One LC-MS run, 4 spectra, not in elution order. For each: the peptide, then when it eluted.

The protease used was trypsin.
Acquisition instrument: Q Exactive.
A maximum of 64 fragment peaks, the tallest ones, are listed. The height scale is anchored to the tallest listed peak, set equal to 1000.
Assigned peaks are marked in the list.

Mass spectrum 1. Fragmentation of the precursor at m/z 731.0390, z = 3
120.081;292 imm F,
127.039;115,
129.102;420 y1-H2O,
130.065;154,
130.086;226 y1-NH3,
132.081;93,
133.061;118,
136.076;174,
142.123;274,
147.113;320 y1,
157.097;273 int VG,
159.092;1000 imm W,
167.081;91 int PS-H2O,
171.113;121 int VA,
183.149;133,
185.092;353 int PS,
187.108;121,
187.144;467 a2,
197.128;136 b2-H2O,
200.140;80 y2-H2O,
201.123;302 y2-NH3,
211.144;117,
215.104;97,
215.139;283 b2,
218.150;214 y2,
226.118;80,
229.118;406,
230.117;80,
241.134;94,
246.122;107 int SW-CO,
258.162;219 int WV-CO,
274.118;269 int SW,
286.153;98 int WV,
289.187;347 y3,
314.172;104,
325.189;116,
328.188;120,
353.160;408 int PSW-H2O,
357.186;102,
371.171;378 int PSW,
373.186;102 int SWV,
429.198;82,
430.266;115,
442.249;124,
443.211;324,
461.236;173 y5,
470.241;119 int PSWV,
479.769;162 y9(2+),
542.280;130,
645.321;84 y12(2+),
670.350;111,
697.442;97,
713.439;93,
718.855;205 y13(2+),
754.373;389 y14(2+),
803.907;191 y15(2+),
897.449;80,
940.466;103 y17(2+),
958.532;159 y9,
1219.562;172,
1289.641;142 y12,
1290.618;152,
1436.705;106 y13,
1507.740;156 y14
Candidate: ITPSWVAFTDDERLVGDAAK - 0.99
Elution time: 42.3 minutes

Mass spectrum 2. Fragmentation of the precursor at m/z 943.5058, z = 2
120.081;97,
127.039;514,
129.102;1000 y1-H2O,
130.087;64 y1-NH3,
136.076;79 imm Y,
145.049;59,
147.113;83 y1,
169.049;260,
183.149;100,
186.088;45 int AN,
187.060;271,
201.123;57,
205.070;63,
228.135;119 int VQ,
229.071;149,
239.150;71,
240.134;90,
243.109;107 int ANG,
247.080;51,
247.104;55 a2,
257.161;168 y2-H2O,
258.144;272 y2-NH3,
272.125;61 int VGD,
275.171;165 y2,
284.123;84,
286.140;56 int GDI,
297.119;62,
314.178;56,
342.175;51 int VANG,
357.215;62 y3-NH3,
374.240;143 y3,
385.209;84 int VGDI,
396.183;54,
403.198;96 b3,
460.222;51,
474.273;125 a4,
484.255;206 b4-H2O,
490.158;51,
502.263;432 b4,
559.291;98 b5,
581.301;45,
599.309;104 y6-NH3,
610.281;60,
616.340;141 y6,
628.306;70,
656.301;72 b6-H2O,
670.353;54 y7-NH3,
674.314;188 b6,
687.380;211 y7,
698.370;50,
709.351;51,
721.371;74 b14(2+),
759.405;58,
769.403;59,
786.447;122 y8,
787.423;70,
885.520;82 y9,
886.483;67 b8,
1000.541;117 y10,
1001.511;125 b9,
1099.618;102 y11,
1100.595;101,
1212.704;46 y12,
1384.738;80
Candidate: [-17.0265]-QYKVGDIVDVVANGAVQK - 0.99
Elution time: 45.2 minutes

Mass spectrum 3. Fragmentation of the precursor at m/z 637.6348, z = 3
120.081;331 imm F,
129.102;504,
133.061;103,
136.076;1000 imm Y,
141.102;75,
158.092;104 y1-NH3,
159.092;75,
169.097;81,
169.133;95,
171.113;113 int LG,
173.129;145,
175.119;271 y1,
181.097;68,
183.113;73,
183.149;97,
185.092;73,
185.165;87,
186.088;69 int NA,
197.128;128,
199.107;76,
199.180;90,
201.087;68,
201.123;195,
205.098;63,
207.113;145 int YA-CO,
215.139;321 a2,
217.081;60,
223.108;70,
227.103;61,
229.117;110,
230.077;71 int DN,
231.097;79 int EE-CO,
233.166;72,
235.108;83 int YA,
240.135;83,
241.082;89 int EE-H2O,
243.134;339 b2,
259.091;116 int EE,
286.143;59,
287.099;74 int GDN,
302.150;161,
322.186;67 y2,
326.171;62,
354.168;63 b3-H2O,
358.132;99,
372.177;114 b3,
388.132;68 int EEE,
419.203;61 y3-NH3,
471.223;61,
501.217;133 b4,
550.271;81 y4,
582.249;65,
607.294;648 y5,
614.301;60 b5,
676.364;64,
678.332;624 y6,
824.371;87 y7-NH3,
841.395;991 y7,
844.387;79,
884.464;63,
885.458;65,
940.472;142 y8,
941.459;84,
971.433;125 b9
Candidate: IEEELGDNAVYAGNNFR - 0.99
Elution time: 35.2 minutes

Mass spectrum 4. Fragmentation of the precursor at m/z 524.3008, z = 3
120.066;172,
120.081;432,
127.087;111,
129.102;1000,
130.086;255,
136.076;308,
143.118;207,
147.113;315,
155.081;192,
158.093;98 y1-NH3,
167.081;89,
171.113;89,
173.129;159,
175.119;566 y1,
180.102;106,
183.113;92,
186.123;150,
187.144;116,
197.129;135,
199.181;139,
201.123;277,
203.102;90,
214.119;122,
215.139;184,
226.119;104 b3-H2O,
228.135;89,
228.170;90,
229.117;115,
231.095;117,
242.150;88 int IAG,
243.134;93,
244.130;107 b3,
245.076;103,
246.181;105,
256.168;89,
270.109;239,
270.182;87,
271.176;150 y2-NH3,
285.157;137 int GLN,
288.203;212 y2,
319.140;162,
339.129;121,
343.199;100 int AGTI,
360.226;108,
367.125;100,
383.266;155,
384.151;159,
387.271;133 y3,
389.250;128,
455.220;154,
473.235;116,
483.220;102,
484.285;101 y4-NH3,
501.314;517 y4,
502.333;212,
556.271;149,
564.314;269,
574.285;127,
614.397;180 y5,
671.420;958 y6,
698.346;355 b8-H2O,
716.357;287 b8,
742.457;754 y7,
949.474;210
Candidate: AATKDAGTIAGLNVLR - 0.99
Elution time: 31.2 minutes